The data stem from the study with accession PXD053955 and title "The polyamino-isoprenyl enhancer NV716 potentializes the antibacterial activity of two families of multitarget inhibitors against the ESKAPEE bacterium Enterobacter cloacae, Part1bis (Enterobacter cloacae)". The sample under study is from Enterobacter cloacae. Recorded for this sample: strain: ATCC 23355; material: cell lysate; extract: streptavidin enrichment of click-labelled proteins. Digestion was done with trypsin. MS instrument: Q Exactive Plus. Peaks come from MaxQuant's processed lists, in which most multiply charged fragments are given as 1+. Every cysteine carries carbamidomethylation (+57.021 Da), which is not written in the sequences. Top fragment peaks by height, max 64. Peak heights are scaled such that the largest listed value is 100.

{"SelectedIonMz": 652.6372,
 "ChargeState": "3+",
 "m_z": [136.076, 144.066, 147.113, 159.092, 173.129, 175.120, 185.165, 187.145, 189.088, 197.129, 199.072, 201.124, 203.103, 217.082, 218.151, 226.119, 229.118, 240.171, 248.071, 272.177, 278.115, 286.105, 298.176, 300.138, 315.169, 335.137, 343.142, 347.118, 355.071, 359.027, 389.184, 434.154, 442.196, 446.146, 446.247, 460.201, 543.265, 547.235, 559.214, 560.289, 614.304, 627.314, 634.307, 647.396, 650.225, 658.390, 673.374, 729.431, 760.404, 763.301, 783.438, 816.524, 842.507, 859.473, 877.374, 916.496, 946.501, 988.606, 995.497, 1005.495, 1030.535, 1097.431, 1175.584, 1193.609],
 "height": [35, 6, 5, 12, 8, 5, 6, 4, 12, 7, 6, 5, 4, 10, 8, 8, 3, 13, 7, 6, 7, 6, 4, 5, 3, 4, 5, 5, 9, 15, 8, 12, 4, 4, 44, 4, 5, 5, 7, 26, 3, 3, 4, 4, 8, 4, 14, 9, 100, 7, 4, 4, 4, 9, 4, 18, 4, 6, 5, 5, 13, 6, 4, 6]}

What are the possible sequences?
DTSCWIYNGVSINPMAK
How sure: 0.99

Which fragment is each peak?
136.076  imm. Y
147.113  y1
159.092  imm. W
189.088  a2
199.072  b2-H2O
201.124  y2-NH3
217.082  b2
218.151  y2
248.071  int SC
278.115  int YN
286.105  b3-H2O
300.138  int PMA
315.169  int SIN
335.137  int YNG
343.142  int NPM
347.118  int CW
434.154  int SCW
446.247  y4
460.201  int CWI
543.265  y5-NH3
547.235  int SCWI
560.289  y5
650.225  b5
673.374  y6
760.404  y7
763.301  b6
859.473  y8
916.496  y9
1030.535  y10
1097.431  b9
1175.584  y11-H2O
1193.609  y11

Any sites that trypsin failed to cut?
Zero missed sites.